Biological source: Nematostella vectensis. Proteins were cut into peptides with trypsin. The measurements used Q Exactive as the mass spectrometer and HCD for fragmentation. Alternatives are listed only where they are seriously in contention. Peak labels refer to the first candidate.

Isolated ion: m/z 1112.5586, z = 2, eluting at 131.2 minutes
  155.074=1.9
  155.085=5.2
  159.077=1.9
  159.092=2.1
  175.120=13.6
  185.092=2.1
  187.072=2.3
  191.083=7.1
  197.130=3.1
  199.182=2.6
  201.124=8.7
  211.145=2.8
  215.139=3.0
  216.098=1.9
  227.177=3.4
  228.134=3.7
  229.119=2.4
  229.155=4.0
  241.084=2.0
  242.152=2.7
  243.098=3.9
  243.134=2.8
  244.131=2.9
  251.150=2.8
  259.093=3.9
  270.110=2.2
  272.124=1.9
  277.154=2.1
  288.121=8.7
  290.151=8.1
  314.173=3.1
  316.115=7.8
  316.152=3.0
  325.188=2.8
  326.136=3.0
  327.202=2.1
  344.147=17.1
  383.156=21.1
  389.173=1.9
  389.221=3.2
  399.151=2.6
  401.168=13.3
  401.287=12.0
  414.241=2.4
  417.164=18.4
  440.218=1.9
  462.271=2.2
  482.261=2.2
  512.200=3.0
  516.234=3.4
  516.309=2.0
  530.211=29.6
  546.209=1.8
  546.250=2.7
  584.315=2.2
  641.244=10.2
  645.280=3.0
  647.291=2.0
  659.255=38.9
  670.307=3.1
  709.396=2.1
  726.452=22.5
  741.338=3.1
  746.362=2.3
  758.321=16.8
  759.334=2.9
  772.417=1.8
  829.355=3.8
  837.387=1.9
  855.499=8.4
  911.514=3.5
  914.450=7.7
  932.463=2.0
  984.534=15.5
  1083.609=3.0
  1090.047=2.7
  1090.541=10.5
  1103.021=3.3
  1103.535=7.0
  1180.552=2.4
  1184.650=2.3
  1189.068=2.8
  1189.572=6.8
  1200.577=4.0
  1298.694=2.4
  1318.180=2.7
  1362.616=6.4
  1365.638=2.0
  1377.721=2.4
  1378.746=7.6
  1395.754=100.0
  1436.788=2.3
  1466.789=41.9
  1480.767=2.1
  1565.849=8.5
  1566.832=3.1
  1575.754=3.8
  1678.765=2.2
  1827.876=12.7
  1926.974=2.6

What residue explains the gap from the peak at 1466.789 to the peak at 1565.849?
The step is 99.060; valine (V) has residue mass 99.068 and matches it.

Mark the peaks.
- 175.120: y1 +R
- 401.287: y3 +LI
- 516.309: y4 +D
- 726.452: y6 +PL
- 855.499: y7 +E
- 984.534: y8 +E
- 1083.609: y9 +V
- 1184.650: y10 +T
- 1298.694: y11 +N
- 1395.754: y12 +P
- 1466.789: y13 +A
- 1565.849: y14 +V
- 243.098: b2 +(+42.01)-AE
- 344.147: b3 +T
- 401.168: b4 +G
- 530.211: b5 +E
- 659.255: b6 +E
- 758.321: b7 +V
- 829.355: b8 +A
- 584.315: y10-NH3^2
- 932.463: y17-NH3^2
- 326.136: b3-H2O
- 383.156: b4-H2O
- 512.200: b5-H2O
- 641.244: b6-H2O
- 316.152: a3
- 1103.535: parent-H2O^2
- 159.077: int TG
- 187.072: int GE
- 199.182: int LI-CO
- 201.124: int TV
- 211.145: int PL
- 216.098: int NT
- 227.177: int LI
- 229.119: int EV
- 241.084: int EE-H2O
- 259.093: int EE
- 270.110: int ETG-H2O
- 288.121: int ETG
- 316.115: int GEE
- 417.164: int ETGE
- 670.307: int PNTVEE

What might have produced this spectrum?
(+42.01)-AETGEEVAPNTVEEPLDLIR - 99%

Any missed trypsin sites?
It has none.

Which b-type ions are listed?
b2, b3, b4, b5, b6, b7 and b8.

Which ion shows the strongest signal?
It is y12 at m/z 1395.754: the last 12 residues (PNTVEEPLDLIR), charge 1+.